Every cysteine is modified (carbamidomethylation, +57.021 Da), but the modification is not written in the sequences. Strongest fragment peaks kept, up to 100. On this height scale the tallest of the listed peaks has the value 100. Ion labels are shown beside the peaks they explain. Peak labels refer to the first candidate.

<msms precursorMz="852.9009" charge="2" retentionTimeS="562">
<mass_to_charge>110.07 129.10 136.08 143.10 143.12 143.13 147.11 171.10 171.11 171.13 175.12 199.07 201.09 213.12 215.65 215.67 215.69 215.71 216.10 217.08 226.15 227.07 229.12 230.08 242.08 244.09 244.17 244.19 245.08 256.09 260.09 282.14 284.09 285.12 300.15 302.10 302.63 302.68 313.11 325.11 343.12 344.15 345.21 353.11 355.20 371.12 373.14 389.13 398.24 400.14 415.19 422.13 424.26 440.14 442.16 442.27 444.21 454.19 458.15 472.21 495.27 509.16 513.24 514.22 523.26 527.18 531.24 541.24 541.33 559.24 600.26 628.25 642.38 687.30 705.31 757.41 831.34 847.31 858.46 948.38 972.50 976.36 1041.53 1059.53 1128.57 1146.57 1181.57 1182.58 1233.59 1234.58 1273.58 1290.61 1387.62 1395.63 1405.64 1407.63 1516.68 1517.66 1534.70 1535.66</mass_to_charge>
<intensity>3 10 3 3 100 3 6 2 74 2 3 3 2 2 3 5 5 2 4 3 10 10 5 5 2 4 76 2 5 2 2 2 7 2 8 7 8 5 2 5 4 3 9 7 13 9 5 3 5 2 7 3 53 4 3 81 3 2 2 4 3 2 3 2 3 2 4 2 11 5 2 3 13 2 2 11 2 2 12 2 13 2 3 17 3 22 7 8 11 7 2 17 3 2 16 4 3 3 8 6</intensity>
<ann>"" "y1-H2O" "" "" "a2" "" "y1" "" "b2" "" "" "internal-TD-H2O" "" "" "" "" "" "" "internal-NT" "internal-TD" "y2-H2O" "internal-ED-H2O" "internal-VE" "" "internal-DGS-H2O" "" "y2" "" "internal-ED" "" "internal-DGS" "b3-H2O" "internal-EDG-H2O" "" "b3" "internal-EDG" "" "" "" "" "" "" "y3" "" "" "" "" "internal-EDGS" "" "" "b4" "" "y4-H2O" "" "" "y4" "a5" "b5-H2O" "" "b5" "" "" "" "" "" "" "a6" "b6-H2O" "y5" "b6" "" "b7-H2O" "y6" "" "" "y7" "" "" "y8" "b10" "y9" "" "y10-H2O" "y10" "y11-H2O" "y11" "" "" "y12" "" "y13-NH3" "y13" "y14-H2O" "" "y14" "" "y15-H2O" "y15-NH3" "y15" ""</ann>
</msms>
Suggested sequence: AVEDGSSSNTDTVPTPK (prob. 99%)
PTMs: none
Theoretical neutral mass: 1703.7850 Da
Precursor error: +1.3 ppm
Explained intensity: 78%
Cleavages seen: 15 of 16
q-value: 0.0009
Source protein: ACT domain-containing protein ACR (LOC100823896, I1I287)
Organism: Brachypodium distachyon
Precursor neutral mass: 1703.787 Da
Residues the ladder does not order: A1-V2

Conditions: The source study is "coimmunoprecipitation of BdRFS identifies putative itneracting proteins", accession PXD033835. The sample was taken from Brachypodium distachyon. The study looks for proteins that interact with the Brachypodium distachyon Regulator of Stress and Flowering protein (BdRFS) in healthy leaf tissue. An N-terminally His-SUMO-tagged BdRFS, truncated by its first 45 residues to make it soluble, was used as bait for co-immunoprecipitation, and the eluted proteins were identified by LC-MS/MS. Co-IP eluates run briefly on 12.5% SDS-PAGE, excised as single band, reduced, alkylated, in-gel trypsin digested; nanoLC on C18 PepMap 25 cm, 30 min gradient; Q Exactive HF-X top-15 DDA with HCD. Recorded for this sample: material: leaf; health: healthy; extract: co-immunoprecipitation eluate, in-gel trypsin digest. The proteins had been digested by trypsin. Note that fragmentation was by HCD.